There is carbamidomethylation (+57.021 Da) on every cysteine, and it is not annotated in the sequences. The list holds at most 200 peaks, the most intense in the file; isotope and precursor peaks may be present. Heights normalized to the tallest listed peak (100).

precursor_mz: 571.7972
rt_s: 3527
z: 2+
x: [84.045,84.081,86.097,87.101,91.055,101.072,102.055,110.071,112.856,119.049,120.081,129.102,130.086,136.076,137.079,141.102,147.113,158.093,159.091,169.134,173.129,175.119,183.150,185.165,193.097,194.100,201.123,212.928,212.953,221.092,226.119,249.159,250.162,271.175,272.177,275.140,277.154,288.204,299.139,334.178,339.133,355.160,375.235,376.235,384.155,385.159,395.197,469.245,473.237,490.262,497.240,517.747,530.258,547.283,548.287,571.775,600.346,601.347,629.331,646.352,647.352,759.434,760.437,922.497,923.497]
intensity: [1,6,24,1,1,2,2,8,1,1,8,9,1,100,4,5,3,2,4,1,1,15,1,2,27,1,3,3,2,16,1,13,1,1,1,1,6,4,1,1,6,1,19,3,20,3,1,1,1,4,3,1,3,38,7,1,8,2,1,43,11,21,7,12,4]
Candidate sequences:
1. GYYLVGDSIR [0.99]
Monoisotopic mass: 1141.5768 Da; Precursor mass error: +2.7 ppm; Neutral mass: 1141.580 Da
Fragment matches: 86.10 (imm(L/I)), 87.10 (imm(L/I) iso1), 136.08 (imm(Y)), 137.08 (imm(Y) iso1), 158.09 (y1-NH3), 173.13 (int(SI-CO)), 175.12 (y1), 193.10 (a2), 194.10 (a2 iso1), 201.12 (int(SI)), 221.09 (b2), 249.16 (int(YL-CO)), 250.16 (int(YL-CO) iso1), 271.18 (y2-NH3), 277.15 (int(YL)), 288.20 (y2), 375.24 (y3), 376.24 (y3 iso1), 384.16 (b3), 385.16 (b3 iso1), 469.25 (a4), 473.24 (y4-NH3), 490.26 (y4), 497.24 (b4), 530.26 (y5-NH3), 547.28 (y5), 548.29 (y5 iso1), 629.33 (y6-NH3), 646.35 (y6), 647.35 (y6 iso1), 759.43 (y7), 760.44 (y7 iso1), 922.50 (y8), 923.50 (y8 iso1)

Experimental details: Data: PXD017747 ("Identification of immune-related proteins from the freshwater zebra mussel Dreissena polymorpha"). The biological source of the sample is Dreissena polymorpha. Digestion was done with trypsin. The instrument in this experiment was Q Exactive HF.